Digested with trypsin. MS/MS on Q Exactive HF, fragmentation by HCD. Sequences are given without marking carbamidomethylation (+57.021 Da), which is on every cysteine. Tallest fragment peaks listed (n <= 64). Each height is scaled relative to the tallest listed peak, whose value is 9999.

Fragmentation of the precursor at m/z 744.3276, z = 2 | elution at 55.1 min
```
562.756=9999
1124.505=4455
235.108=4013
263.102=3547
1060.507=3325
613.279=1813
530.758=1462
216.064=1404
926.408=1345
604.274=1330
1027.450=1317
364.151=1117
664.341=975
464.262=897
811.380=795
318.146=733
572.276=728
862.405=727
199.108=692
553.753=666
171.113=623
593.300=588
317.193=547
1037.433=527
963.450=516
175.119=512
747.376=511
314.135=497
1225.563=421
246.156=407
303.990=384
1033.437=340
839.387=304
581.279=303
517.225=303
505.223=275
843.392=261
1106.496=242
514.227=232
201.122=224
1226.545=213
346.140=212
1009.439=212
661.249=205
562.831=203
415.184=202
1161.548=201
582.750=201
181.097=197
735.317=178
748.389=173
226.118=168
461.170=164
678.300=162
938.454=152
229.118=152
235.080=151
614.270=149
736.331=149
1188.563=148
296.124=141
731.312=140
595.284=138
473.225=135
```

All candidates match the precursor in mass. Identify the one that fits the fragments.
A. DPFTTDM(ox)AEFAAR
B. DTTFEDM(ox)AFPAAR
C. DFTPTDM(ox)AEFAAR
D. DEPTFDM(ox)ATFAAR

Final answer: C, DFTPTDM(ox)AEFAAR.

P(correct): 99%
Fragment assignments: TP-CO internal = 171.113; y1+ = 175.119; TP-H2O internal = 181.097; TP internal = 199.108; a2+ = 235.108; y2+ = 246.156; b2+ = 263.102; PTD-H2O internal = 296.124; PTD internal = 314.135; y3+ = 317.193; b3-H2O+ = 346.140; b3+ = 364.151; TPTD internal = 415.184; PTDM(ox) internal = 461.170; y4+ = 464.262; y9-H2O++ = 505.223; y9++ = 514.227; y10-CH4SO++ = 530.758; y10-H2O++ = 553.753; y10++ = 562.756; y11-CH4SO++ = 581.279; y5+ = 593.300; y11-H2O++ = 604.274; y11++ = 613.279; PTDM(ox)AE internal = 661.249; y6+ = 664.341; y12-NH3++ = 678.300; precursor-H2O++ = 735.317; y7-CH4SO+ = 747.376; y7+ = 811.380; y8-CH4SO+ = 862.405; y8+ = 926.408; y9-CH4SO+ = 963.450; y9-H2O+ = 1009.439; y9+ = 1027.450; y10-CH4SO+ = 1060.507; y10-H2O+ = 1106.496; y10+ = 1124.505; y11-CH4SO+ = 1161.548; y11+ = 1225.563